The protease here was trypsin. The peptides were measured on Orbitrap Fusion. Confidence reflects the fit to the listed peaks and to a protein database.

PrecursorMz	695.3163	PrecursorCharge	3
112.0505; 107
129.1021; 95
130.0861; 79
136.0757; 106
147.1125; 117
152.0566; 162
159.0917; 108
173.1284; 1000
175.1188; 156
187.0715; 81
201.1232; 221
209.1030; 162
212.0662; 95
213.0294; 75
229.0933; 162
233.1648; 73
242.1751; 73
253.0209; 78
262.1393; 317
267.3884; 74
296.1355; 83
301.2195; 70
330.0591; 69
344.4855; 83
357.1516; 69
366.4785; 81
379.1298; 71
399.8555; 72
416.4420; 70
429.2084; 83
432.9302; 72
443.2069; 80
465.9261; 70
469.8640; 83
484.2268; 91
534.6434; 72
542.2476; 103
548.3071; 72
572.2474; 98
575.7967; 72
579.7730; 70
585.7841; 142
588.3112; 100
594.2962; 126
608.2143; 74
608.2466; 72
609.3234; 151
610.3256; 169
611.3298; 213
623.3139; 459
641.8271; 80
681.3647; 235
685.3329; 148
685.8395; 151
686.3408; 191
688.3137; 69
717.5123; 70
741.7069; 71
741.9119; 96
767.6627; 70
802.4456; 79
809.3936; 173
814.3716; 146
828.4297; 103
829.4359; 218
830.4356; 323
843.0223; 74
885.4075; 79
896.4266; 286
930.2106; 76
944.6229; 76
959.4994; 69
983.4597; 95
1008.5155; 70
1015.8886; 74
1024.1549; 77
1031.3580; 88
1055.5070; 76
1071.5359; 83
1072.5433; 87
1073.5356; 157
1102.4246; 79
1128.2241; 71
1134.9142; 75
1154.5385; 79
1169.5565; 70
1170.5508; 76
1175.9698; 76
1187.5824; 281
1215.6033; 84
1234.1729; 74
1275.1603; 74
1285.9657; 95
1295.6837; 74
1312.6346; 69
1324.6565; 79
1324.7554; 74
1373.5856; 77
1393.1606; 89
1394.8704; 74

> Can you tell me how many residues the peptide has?
The peptide has 18 residues.

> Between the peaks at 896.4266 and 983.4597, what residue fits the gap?
The peaks are 87.0331 apart, matching serine (S) with residue mass 87.0320.

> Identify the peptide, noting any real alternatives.
AHSFEIEADTSSWGEYVR (confidence 0.99)

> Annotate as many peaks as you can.
175.1188 y1 +R | 623.3139 y5 | 809.3936 y6 +W | 896.4266 y7 +S | 983.4597 y8 +S | 209.1030 b2 +AH | 296.1355 b3 +S | 443.2069 b4 +F | 572.2474 b5 +E | 685.3329 b6 +I | 814.3716 b7 +E | 885.4075 b8 +A | 136.0757 imm Y | 159.0917 imm W

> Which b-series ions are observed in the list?
b2, b3, b4, b5, b6, b7 and b8.

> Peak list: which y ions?
y1, y5, y6, y7 and y8.

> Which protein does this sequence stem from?
E1 ubiquitin-activating enzyme (CHLRE_09g386400v5, A8J1C1), residues 258 to 275.